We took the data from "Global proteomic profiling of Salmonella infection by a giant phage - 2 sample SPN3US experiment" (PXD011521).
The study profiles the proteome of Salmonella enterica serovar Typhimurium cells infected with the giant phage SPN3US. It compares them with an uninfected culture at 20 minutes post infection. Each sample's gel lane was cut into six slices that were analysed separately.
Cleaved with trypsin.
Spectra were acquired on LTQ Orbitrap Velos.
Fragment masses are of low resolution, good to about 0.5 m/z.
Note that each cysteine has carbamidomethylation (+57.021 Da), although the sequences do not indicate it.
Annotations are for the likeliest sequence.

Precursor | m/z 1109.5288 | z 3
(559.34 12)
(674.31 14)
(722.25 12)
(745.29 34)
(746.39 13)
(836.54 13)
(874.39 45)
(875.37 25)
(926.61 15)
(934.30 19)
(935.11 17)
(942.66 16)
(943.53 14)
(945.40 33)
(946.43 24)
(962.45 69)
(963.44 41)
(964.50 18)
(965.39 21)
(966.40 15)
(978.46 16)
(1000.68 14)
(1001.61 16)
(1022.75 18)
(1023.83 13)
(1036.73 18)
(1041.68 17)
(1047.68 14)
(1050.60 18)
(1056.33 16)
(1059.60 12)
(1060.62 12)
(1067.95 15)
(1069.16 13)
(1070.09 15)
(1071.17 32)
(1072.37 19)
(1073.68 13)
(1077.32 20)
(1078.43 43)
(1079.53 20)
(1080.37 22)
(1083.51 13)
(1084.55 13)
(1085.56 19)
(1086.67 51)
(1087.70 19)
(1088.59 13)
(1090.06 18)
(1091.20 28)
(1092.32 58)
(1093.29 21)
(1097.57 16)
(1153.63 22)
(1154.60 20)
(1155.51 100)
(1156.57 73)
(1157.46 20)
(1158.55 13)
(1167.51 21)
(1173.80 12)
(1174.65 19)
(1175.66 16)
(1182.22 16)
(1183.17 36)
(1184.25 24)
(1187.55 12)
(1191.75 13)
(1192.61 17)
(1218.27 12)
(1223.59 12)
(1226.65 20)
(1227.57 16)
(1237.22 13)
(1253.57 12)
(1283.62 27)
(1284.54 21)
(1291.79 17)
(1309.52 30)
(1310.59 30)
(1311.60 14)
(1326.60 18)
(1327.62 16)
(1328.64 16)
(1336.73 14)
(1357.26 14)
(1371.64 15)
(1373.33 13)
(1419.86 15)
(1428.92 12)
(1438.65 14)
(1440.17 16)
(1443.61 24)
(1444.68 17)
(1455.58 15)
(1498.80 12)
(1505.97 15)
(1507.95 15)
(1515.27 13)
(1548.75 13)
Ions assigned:
559.34 → y5
674.31 → y6
745.29 → y7
746.39 → y7 iso1
874.39 → y8
875.37 → y8 iso1
942.66 → b18++
945.40 → y9
946.43 → y9 iso1
962.45 → b11
963.44 → b11 iso1
1086.67 → b20++
1155.51 → y11
1156.57 → y11 iso1
1183.17 → y20++
1191.75 → b22++
1283.62 → y12
1284.54 → y12 iso1
1291.79 → b24++
1309.52 → b14
1310.59 → b14 iso1
1443.61 → y13
1444.68 → y13 iso1
Shortlist:
- AAVEGVVAHGAPYSW[Dioxidation]ENLCQPLAEADDVLGR (confidence 35%)
- anything else (confidence 65%)
Precursor neutral mass: 3325.565 Da